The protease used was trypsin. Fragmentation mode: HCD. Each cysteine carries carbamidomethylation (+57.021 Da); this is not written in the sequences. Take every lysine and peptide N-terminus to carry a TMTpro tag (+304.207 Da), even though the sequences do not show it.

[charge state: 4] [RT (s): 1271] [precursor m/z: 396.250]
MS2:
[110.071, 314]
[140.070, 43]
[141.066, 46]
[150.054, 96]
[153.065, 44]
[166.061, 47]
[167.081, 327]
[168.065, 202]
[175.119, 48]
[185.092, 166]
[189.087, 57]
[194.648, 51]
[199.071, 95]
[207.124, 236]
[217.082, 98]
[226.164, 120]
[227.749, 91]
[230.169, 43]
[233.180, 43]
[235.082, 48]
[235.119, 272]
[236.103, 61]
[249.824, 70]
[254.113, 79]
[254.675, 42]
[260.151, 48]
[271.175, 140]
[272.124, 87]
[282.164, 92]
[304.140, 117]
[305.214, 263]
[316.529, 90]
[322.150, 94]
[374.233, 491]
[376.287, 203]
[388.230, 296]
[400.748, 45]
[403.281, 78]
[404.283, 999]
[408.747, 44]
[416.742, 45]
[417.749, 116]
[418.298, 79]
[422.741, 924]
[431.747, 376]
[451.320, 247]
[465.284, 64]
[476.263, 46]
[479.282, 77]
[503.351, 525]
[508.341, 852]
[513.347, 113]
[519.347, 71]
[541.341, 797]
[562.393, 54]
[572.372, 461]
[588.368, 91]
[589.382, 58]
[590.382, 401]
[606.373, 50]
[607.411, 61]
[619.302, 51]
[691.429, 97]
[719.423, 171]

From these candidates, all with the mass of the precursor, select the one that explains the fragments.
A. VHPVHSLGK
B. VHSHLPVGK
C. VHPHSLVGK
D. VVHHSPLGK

It's C: VHPHSLVGK.

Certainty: 0.99
Matched peaks: y1 451.320 | y1++ 226.164 | y2 508.341 | y2++ 254.675 | y3 607.411 | b1 404.283 | b2 541.341 | b2++ 271.175 | b4++ 388.230 | b5++ 431.747 | y3-NH3 590.382 | b5-H2O++ 422.741 | b6-H2O++ 479.282 | a1 376.287 | a2 513.347 | int. HP-CO 207.124 | int. HP 235.119 | int. PHS-H2O 304.140 | int. PHS 322.150 | Imm-H 110.071 | intact tag 305.214